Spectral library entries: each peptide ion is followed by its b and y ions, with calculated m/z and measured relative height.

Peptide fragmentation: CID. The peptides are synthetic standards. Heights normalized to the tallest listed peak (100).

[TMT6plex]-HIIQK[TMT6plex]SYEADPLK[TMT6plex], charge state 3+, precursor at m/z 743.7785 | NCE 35
1. Ion at 367.23, int. 6 = b1
2. Ion at 376.28, int. 18 = y1
3. Ion at 480.31, int. 6 = b2
4. Ion at 489.36, int. 10 = y2
5. Ion at 539.86, int. 5 = b5(2+)
6. Ion at 583.38, int. 8 = b6(2+)
7. Ion at 586.41, int. 81 = y3
8. Ion at 593.40, int. 7 = b3
9. Ion at 664.91, int. 7 = b7(2+)
10. Ion at 701.44, int. 9 = y4
11. Ion at 721.46, int. 41 = b4
12. Ion at 729.43, int. 32 = b8(2+)
13. Ion at 754.94, int. 3 = y9(2+)
14. Ion at 764.95, int. 10 = b9(2+)
15. Ion at 772.48, int. 6 = y5
16. Ion at 818.97, int. 6 = y10(2+)
17. Ion at 822.46, int. 100 = b10(2+)
18. Ion at 870.99, int. 15 = b11(2+)
19. Ion at 875.51, int. 14 = y11(2+)
20. Ion at 901.52, int. 4 = y6
21. Ion at 927.53, int. 7 = b12(2+)
22. Ion at 932.05, int. 11 = y12(2+)
23. Ion at 1064.58, int. 2 = y7
24. Ion at 1151.61, int. 2 = y8
25. Ion at 1165.75, int. 2 = b6
26. Ion at 1328.81, int. 9 = b7
27. Ion at 1528.89, int. 1 = b9
28. Ion at 1643.92, int. 1 = b10

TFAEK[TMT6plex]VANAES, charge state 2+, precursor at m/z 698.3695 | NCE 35
1. Ion at 235.09, int. 4 = y2
2. Ion at 249.12, int. 4 = b2
3. Ion at 306.13, int. 8 = y3
4. Ion at 320.16, int. 4 = b3
5. Ion at 403.73, int. 4 = b5(2+)
6. Ion at 420.17, int. 21 = y4
7. Ion at 449.20, int. 6 = b4
8. Ion at 474.27, int. 4 = y7(2+)
9. Ion at 488.79, int. 25 = b7(2+)
10. Ion at 491.21, int. 23 = y5
11. Ion at 538.79, int. 21 = y8(2+)
12. Ion at 545.81, int. 32 = b8(2+)
13. Ion at 574.31, int. 34 = y9(2+)
14. Ion at 581.33, int. 100 = b9(2+)
15. Ion at 590.28, int. 23 = y6
16. Ion at 647.85, int. 74 = y10(2+)
17. Ion at 806.46, int. 23 = b5
18. Ion at 905.53, int. 34 = b6
19. Ion at 947.54, int. 4 = y7
20. Ion at 976.57, int. 30 = b7
21. Ion at 1076.58, int. 2 = y8
22. Ion at 1090.61, int. 9 = b8
23. Ion at 1147.62, int. 2 = y9
24. Ion at 1161.65, int. 4 = b9

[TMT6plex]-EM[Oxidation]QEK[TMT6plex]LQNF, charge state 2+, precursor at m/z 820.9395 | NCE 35
1. Ion at 359.21, int. 15 = b1
2. Ion at 408.19, int. 2 = y3
3. Ion at 506.25, int. 3 = b2
4. Ion at 521.27, int. 1 = y4
5. Ion at 560.81, int. 13 = b5(2+)
6. Ion at 568.32, int. 1 = y7(2+)
7. Ion at 617.35, int. 17 = b6(2+)
8. Ion at 634.31, int. 5 = b3
9. Ion at 681.38, int. 48 = b7(2+)
10. Ion at 738.40, int. 100 = b8(2+)
11. Ion at 763.35, int. 13 = b4
12. Ion at 878.53, int. 23 = y5
13. Ion at 1007.57, int. 8 = y6
14. Ion at 1120.61, int. 3 = b5
15. Ion at 1135.63, int. 8 = y7
16. Ion at 1233.69, int. 5 = b6
17. Ion at 1282.67, int. 7 = y8

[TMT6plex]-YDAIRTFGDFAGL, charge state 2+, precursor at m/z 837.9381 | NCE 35
1. Ion at 393.23, int. 3 = b1
2. Ion at 508.26, int. 23 = b2
3. Ion at 548.79, int. 1 = y10(2+)
4. Ion at 577.31, int. 2 = b8(2+)
5. Ion at 579.28, int. 5 = y6
6. Ion at 634.83, int. 100 = b9(2+)
7. Ion at 692.38, int. 6 = b4
8. Ion at 708.36, int. 12 = b10(2+)
9. Ion at 743.88, int. 19 = b11(2+)
10. Ion at 772.39, int. 15 = b12(2+)
11. Ion at 848.48, int. 2 = b5
12. Ion at 983.49, int. 3 = y9
13. Ion at 1096.58, int. 4 = y10
14. Ion at 1167.62, int. 25 = y11
15. Ion at 1268.65, int. 2 = b9
16. Ion at 1282.64, int. 6 = y12
17. Ion at 1415.72, int. 1 = b10

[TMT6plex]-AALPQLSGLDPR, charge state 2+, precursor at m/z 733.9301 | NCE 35
1. Ion at 272.17, int. 64 = y2
2. Ion at 301.21, int. 2 = b1
3. Ion at 372.24, int. 5 = b2
4. Ion at 485.33, int. 10 = b3
5. Ion at 710.44, int. 1 = b5
6. Ion at 823.52, int. 2 = b6
7. Ion at 910.56, int. 1 = b7
8. Ion at 982.53, int. 6 = y9
9. Ion at 1080.66, int. 1 = b9
10. Ion at 1166.65, int. 1 = y11
11. Ion at 1195.69, int. 100 = b10

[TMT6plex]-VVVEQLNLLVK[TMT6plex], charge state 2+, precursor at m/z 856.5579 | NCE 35
1. Ion at 329.24, int. 61 = b1
2. Ion at 376.28, int. 100 = y1
3. Ion at 428.31, int. 58 = b2
4. Ion at 464.82, int. 2 = y6(2+)
5. Ion at 475.34, int. 66 = y2
6. Ion at 527.38, int. 42 = b3
7. Ion at 528.85, int. 7 = y7(2+)
8. Ion at 588.43, int. 54 = y3
9. Ion at 642.91, int. 4 = y9(2+)
10. Ion at 656.42, int. 62 = b4
11. Ion at 692.44, int. 1 = y10(2+)
12. Ion at 701.51, int. 29 = y4
13. Ion at 784.48, int. 66 = b5
14. Ion at 815.56, int. 78 = y5
15. Ion at 897.56, int. 44 = b6
16. Ion at 928.64, int. 42 = y6
17. Ion at 1011.60, int. 39 = b7
18. Ion at 1056.70, int. 53 = y7
19. Ion at 1124.69, int. 57 = b8
20. Ion at 1185.74, int. 65 = y8
21. Ion at 1237.77, int. 54 = b9
22. Ion at 1284.81, int. 51 = y9
23. Ion at 1336.84, int. 68 = b10
24. Ion at 1383.88, int. 78 = y10

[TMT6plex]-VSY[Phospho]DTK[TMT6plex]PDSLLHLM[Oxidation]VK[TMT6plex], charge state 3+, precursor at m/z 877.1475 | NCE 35
1. Ion at 329.24, int. 8 = b1
2. Ion at 376.28, int. 31 = y1
3. Ion at 416.27, int. 4 = b2
4. Ion at 436.76, int. 6 = y5(2+)
5. Ion at 475.34, int. 9 = y2
6. Ion at 493.31, int. 2 = y6(2+)
7. Ion at 549.85, int. 2 = y7(2+)
8. Ion at 593.36, int. 20 = y8(2+)
9. Ion at 616.82, int. 13 = b6(2+)
10. Ion at 622.38, int. 15 = y3
11. Ion at 650.88, int. 4 = y9(2+)
12. Ion at 659.30, int. 4 = b3
13. Ion at 665.35, int. 3 = b7(2+)
14. Ion at 699.40, int. 17 = y10(2+)
15. Ion at 722.86, int. 100 = b8(2+)
16. Ion at 735.46, int. 23 = y4
17. Ion at 766.38, int. 4 = b9(2+)
18. Ion at 774.33, int. 50 = b4
19. Ion at 879.46, int. 5 = b11(2+)
20. Ion at 928.56, int. 49 = y12(2+)
21. Ion at 947.99, int. 30 = b12(2+)
22. Ion at 985.61, int. 8 = y6
23. Ion at 986.07, int. 8 = y13(2+)
24. Ion at 1004.53, int. 19 = b13(2+)
25. Ion at 1078.05, int. 8 = b14(2+)
26. Ion at 1098.69, int. 3 = y7
27. Ion at 1107.59, int. 3 = y14(2+)
28. Ion at 1127.58, int. 15 = b15(2+)
29. Ion at 1151.10, int. 5 = y15(2+)
30. Ion at 1185.72, int. 26 = y8
31. Ion at 1232.63, int. 6 = b6
32. Ion at 1300.75, int. 1 = y9
33. Ion at 1397.80, int. 9 = y10
34. Ion at 1444.71, int. 9 = b8
35. Ion at 1757.91, int. 1 = b11

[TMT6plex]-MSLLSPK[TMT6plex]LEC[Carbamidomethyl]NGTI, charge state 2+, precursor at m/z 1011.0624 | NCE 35
1. Ion at 361.21, int. 17 = b1
2. Ion at 448.24, int. 32 = b2
3. Ion at 561.33, int. 47 = b3
4. Ion at 564.24, int. 4 = y5
5. Ion at 608.38, int. 17 = b7(2+)
6. Ion at 630.84, int. 3 = y9(2+)
7. Ion at 664.92, int. 16 = b8(2+)
8. Ion at 674.41, int. 65 = b4
9. Ion at 693.29, int. 4 = y6
10. Ion at 729.44, int. 57 = b9(2+)
11. Ion at 730.90, int. 6 = y11(2+)
12. Ion at 761.44, int. 52 = b5
13. Ion at 787.44, int. 2 = y12(2+)
14. Ion at 806.37, int. 6 = y7
15. Ion at 809.46, int. 30 = b10(2+)
16. Ion at 830.96, int. 6 = y13(2+)
17. Ion at 858.50, int. 3 = b6
18. Ion at 866.48, int. 83 = b11(2+)
19. Ion at 894.99, int. 32 = b12(2+)
20. Ion at 945.52, int. 100 = b13(2+)
21. Ion at 1163.63, int. 6 = y8
22. Ion at 1215.75, int. 9 = b7
23. Ion at 1260.68, int. 86 = y9
24. Ion at 1328.84, int. 8 = b8
25. Ion at 1347.71, int. 65 = y10
26. Ion at 1457.88, int. 10 = b9
27. Ion at 1460.80, int. 25 = y11
28. Ion at 1573.88, int. 6 = y12
29. Ion at 1617.91, int. 3 = b10
30. Ion at 1660.91, int. 17 = y13

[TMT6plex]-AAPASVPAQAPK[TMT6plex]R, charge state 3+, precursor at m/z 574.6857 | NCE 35
1. Ion at 175.12, int. 2 = y1
2. Ion at 301.21, int. 21 = b1
3. Ion at 315.22, int. 3 = y3(2+)
4. Ion at 350.74, int. 6 = y4(2+)
5. Ion at 372.24, int. 22 = b2
6. Ion at 469.30, int. 5 = b3
7. Ion at 498.81, int. 48 = y7(2+)
8. Ion at 532.38, int. 2 = y2
9. Ion at 540.33, int. 9 = b4
10. Ion at 548.35, int. 3 = y8(2+)
11. Ion at 591.86, int. 5 = y9(2+)
12. Ion at 627.37, int. 29 = b5
13. Ion at 629.43, int. 9 = y3
14. Ion at 675.91, int. 100 = y11(2+)
15. Ion at 700.47, int. 4 = y4
16. Ion at 711.42, int. 27 = y12(2+)
17. Ion at 726.43, int. 34 = b6
18. Ion at 774.47, int. 15 = b12(2+)
19. Ion at 828.53, int. 4 = y5
20. Ion at 894.52, int. 2 = b8
21. Ion at 899.56, int. 2 = y6
22. Ion at 996.62, int. 36 = y7
23. Ion at 1022.58, int. 1 = b9
24. Ion at 1093.62, int. 2 = b10
25. Ion at 1095.68, int. 1 = y8
26. Ion at 1182.72, int. 2 = y9
27. Ion at 1350.81, int. 1 = y11

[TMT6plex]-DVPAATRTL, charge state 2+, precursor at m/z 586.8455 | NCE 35
1. Ion at 233.15, int. 4 = y2
2. Ion at 345.20, int. 83 = b1
3. Ion at 365.22, int. 1 = y7(2+)
4. Ion at 389.25, int. 2 = y3
5. Ion at 444.27, int. 56 = b2
6. Ion at 470.77, int. 68 = b7(2+)
7. Ion at 490.30, int. 8 = y4
8. Ion at 521.30, int. 18 = b8(2+)
9. Ion at 541.32, int. 6 = b3
10. Ion at 561.34, int. 5 = y5
11. Ion at 612.36, int. 22 = b4
12. Ion at 632.37, int. 4 = y6
13. Ion at 683.39, int. 31 = b5
14. Ion at 729.43, int. 100 = y7
15. Ion at 784.44, int. 16 = b6
16. Ion at 828.49, int. 60 = y8